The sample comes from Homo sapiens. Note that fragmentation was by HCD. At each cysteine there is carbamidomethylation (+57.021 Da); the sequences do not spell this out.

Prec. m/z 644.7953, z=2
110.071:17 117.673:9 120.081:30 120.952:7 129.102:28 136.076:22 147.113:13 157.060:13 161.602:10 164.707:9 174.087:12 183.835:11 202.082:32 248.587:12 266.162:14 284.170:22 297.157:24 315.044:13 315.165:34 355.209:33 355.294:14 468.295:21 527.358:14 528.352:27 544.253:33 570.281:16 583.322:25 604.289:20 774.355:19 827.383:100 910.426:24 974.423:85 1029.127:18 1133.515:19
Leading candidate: NSLM[+15.9949]DEDIAHK
Conf.: near certain
Other contenders: none found
Chemical formula: C52H85N15O21S; Calculated monoisotopic mass: 1287.5765 Da; Matched intensity: 65%; Bonds covered: 8 of 10; Protein's organism: Homo sapiens; Order not shown by the fragments: N1-S2, D5-E6
Peaks accounted for:
110.071 17 imm H
117.673 9 n/a
120.081 30 n/a
120.952 7 n/a
129.102 28 y1-H2O
136.076 22 n/a
147.113 13 y1
157.060 13 n/a
161.602 10 n/a
164.707 9 n/a
174.087 12 a2
183.835 11 n/a
202.082 32 b2
248.587 12 n/a
266.162 14 y2-H2O
284.170 22 y2
297.157 24 b3-H2O
315.044 13 n/a
315.165 34 b3
355.209 33 y3
355.294 14 n/a
468.295 21 y4
527.358 14 n/a
528.352 27 n/a
544.253 33 y9²⁺
570.281 16 n/a
583.322 25 y5
604.289 20 n/a
774.355 19 n/a
827.383 100 y7
910.426 24 y8-CH4SO
974.423 85 y8
1029.127 18 n/a
1133.515 19 n/a